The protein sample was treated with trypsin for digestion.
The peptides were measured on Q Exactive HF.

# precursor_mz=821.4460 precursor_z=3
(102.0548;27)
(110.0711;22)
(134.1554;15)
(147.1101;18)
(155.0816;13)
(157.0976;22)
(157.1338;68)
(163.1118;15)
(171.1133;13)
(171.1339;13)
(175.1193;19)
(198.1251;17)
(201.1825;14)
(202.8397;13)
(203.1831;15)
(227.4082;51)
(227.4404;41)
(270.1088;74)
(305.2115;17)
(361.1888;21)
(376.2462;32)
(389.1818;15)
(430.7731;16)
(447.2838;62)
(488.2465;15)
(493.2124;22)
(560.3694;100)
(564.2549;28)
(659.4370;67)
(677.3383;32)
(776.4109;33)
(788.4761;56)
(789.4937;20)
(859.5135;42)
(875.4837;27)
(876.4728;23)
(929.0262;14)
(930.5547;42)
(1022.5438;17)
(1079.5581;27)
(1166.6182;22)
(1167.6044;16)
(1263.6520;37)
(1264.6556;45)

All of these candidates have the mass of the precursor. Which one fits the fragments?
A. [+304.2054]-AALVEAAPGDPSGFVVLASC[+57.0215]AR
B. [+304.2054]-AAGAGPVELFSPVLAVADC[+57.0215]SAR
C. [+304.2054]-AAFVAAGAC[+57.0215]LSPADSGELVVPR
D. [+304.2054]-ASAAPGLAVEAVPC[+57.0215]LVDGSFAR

[+304.2054]-AALVEAAPGDPSGFVVLASC[+57.0215]AR, listed as A. Ion types: b and y; matched: 17 for A, 4 for B, 3 for C and 2 for D.

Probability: 0.90
Ion assignments:
mz,ion
175.12,y1
493.21,y4
564.25,y5
677.34,y6
776.41,y7
875.48,y8
1022.54,y9
1079.56,y10
1166.62,y11
1263.65,y12
376.25,b1
447.28,b2
560.37,b3
659.44,b4
788.48,b5
859.51,b6
930.55,b7
155.08,int(PG)
270.11,int(PGD)
389.18,int(PSGF)
488.25,int(PSGFV)
102.05,E immonium
305.21,whole tag
1264.66,y12+i